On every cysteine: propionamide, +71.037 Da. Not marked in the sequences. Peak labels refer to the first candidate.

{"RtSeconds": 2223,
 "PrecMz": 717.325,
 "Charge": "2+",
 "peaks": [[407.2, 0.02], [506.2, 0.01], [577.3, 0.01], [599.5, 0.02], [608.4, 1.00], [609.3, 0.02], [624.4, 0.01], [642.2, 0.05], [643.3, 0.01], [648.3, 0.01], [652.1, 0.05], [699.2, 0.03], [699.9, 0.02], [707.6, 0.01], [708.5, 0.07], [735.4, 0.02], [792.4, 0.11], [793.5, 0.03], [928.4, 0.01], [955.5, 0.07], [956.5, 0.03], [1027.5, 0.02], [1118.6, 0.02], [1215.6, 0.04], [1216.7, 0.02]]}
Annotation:
608.4: y11++
792.4: y8
955.5: y9
708.5: precursor-H2O++
652.1: y12++
642.2: b5
1215.6: y11
956.5: y9 13C
793.5: y8 13C
699.2: b6
1216.7: y11 13C
407.2: y3
1027.5: b10
577.3: y5
506.2: y4
643.3: b5 13C
928.4: b9
Peptide call: MSPYYGSAAVMEK [secure, 99%]
Modified residues: none | Molecular formula: C63H96N14O20S2 | Theoretical neutral mass: 1432.6367 Da | Bonds covered: 8 of 12 | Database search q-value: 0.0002 | Observed mass: 1432.635 Da

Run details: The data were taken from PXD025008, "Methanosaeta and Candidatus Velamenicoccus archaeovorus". Recorded for this sample: run type: fraction series; organism: Methanosaeta and Candidatus Velamenicoccus archaeovorus (enrichment culture); material: cells; medium: methanogenic medium with limonene as carbon source; extract: 10 000 S pellet (10kS cells); fraction: gel slice 04. Digestion of the proteins employed trypsin. Precursors were fragmented using CID; instrument: LTQ Orbitrap Velos. The fragment scans are low resolution (about ±0.5 m/z).